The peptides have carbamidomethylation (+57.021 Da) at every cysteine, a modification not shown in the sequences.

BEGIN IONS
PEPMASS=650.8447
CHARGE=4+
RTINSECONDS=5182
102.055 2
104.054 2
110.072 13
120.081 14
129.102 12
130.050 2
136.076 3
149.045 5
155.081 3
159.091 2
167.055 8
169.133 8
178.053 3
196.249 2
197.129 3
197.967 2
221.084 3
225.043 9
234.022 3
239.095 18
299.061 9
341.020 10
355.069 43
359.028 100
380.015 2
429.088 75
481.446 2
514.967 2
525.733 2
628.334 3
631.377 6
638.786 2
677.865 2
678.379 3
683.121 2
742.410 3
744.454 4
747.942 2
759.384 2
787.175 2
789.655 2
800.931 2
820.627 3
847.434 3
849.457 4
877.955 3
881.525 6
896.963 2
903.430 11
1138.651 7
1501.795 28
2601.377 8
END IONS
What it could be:
#1 ALRTGEMSGPVFTDSGIHIILRTE (prob. 90%)
Modified residues: none | Calculated mass: 2599.3428 Da | Intensity explained: 24% | Bond coverage: 11 of 23 | Protein: Peptidyl-prolyl cis-trans isomerase NIMA-interacting 1 (Pin1, Q9QUR7) | Neutral mass: 2599.350 Da | Order not shown by the fragments: A1-E6, T13-D14, S15-I17, I20-E24
Matched peaks: 631.377 is y_5+; 744.454 is y_6+ +I; 881.525 is y_7+ +H; 1138.651 is y_10+ +SGI; 677.865 is y_12++ +TD; 1501.795 is y_13+ +F; 800.931 is y_14++ +V; 849.457 is y_15++ +P; 877.955 is y_16++ +G; 628.334 is b_6+; 759.384 is b_7+ +M; 903.430 is b_9+ +SG; 130.050 is y_1-H2O+; 102.055 is imm(E); 104.054 is imm(M); 110.072 is imm(H); 120.081 is imm(F)

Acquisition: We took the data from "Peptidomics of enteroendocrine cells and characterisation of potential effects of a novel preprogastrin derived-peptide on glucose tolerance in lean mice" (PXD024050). Derived from Mus musculus. These peptides were analyzed without prior protease digestion. Mass spectrometer: Q Exactive.